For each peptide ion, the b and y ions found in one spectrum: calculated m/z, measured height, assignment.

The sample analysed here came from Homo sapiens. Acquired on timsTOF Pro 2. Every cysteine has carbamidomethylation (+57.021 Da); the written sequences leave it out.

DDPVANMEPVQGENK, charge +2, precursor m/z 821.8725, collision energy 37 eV
• 328.114 → 63 b3+
• 390.198 → 39 y3+
• 427.182 → 80 b4+
• 447.220 → 67 y4+
• 498.219 → 100 b5+
• 575.278 → 64 y5+
• 612.262 → 36 b6+
• 743.303 → 42 b7+
• 771.400 → 44 y7+
• 872.345 → 43 b8+
• 900.442 → 40 y8+
• 1031.483 → 39 y9+
• 1068.467 → 36 b10+
• 1145.526 → 52 y10+
• 1216.563 → 17 y11+

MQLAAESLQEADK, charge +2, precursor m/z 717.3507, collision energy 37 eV
• 260.106 → 8 b2+
• 262.140 → 73 y2+
• 333.177 → 20 y3+
• 373.190 → 78 b3+
• 444.228 → 21 b4+
• 462.219 → 48 y4+
• 515.265 → 41 b5+
• 590.278 → 33 y5+
• 644.307 → 59 b6+
• 703.362 → 35 y6+
• 731.339 → 60 b7+
• 790.394 → 33 y7+
• 919.437 → 32 y8+
• 990.474 → 50 y9+
• 1061.511 → 100 y10+
• 1174.595 → 49 y11+

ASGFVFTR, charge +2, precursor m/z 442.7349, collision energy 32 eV
• 423.235 → 85 y3+
• 522.303 → 100 y4+
• 669.372 → 49 y5+
• 726.393 → 22 y6+
• 813.425 → 69 y7+

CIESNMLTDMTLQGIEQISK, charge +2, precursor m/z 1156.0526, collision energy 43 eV
• 274.122 → 71 b2+
• 475.287 → 95 y4+
• 604.240 → 100 b5+
• 604.330 → 62 y5+
• 717.414 → 76 y6+
• 735.280 → 91 b6+
• 774.436 → 25 y7+
• 848.364 → 24 b7+
• 902.494 → 42 y8+
• 949.412 → 56 b8+
• 1015.578 → 61 y9+
• 1116.626 → 24 y10+
• 1195.479 → 10 b10+
• 1247.666 → 47 y11+
• 1296.527 → 63 b11+
• 1362.693 → 76 y12+
• 1409.611 → 43 b12+
• 1463.741 → 55 y13+
• 1537.670 → 62 b13+

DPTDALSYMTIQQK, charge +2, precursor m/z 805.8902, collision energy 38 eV
• 314.135 → 97 b3+
• 403.230 → 73 y3+
• 429.162 → 74 b4+
• 500.199 → 74 b5+
• 516.314 → 71 y4+
• 613.283 → 49 b6+
• 617.362 → 100 y5+
• 700.315 → 79 b7+
• 748.402 → 35 y6+
• 911.466 → 90 y7+
• 998.498 → 73 y8+
• 1095.466 → 67 b10+
• 1111.582 → 10 y9+
• 1182.619 → 93 y10+
• 1297.646 → 35 y11+
• 1336.609 → 53 b12+
• 1495.746 → 35 y13+

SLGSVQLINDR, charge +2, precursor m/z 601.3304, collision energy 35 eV
• 201.123 → 100 b2+
• 258.145 → 60 b3+
• 290.146 → 50 y2+
• 404.189 → 64 y3+
• 517.273 → 58 y4+
• 630.357 → 61 y5+
• 758.416 → 100 y6+
• 857.484 → 94 y7+
• 944.516 → 43 y8+
• 1001.537 → 50 y9+

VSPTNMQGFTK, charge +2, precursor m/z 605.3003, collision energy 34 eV
• 395.229 → 51 y3+
• 452.250 → 81 y4+
• 580.309 → 72 y5+
• 711.349 → 65 y6+
• 825.392 → 100 y7+
• 926.440 → 69 y8+
• 1023.493 → 93 y9+
• 1110.525 → 19 y10+

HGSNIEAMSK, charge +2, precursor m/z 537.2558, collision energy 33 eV
• 234.145 → 29 y2+
• 365.185 → 52 y3+
• 396.163 → 100 b4+
• 436.222 → 19 y4+
• 509.247 → 62 b5+
• 638.289 → 36 b6+
• 709.326 → 85 b7+
• 792.392 → 27 y7+
• 840.367 → 19 b8+
• 879.424 → 20 y8+
• 927.399 → 16 b9+
• 936.445 → 21 y9+

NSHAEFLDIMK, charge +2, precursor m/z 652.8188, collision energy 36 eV
• 278.153 → 52 y2+
• 339.141 → 66 b3+
• 391.237 → 32 y3+
• 410.178 → 66 b4+
• 506.264 → 55 y4+
• 539.221 → 25 b5+
• 686.289 → 83 b6+
• 766.417 → 54 y6+
• 799.373 → 51 b7+
• 895.459 → 37 y7+
• 914.400 → 100 b8+
• 966.496 → 53 y8+
• 1027.484 → 8 b9+
• 1103.555 → 8 y9+
• 1190.587 → 18 y10+